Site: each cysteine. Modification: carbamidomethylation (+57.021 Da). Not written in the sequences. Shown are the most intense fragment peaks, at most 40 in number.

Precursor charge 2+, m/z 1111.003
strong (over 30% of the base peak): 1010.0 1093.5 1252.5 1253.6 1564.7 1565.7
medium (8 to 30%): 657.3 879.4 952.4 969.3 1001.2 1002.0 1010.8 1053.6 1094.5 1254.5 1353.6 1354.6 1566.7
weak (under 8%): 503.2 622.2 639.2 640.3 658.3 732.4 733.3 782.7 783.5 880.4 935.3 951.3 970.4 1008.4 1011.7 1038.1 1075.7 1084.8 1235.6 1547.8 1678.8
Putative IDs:
#1 DSPENNPNTPFEFTQENIK - 0.99
Modified residues: none
Monoisotopic mass: 2219.9971 Da
Backbone bonds with an ion: 10 of 18
Measured neutral mass: 2219.991 Da
Assignments:
503.2,y4
639.2,b6-H2O
640.3,b6-NH3
657.3,b6
658.3,b6 isotope
732.4,y6
782.7,y13^2+
879.4,y7
880.4,y7 isotope
951.3,b9-H2O
952.4,b9-NH3 or y16-H2O^2+
969.3,b9
970.4,b9 isotope
1008.4,y8
1010.0,y17^2+
1053.6,y18^2+
1235.6,y10-NH3
1252.5,y10
1253.6,y10 isotope
1353.6,y11
1354.6,y11 isotope
1547.8,y13-NH3
1564.7,y13
1565.7,y13 isotope
1678.8,y14

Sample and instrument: Organism of origin: Magallana gigas. The digest was prepared with trypsin. Fragment tolerance: 0.5 m/z.